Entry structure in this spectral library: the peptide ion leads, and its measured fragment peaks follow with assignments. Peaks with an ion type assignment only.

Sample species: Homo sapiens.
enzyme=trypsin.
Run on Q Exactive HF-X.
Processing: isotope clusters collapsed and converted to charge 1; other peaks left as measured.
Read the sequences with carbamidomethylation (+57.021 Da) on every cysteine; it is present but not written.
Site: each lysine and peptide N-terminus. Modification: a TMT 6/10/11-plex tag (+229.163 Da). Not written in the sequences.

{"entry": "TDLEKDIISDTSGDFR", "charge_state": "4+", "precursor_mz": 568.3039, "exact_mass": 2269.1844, "m_z": [112.087,120.081,158.092,175.119,230.170,322.187,446.244,559.328,682.316,884.373,1160.657,1245.744,1273.741], "relInt": [5,100,13,36,55,21,7,8,6,7,85,5,18], "annotation": ["R-NH3 immonium","F immonium","y1-NH3+","y1+","whole tag","y2+","b2+","b3+","y6+","y8+","b6+","a7+","b7+"]}
Conf.: very high, 99%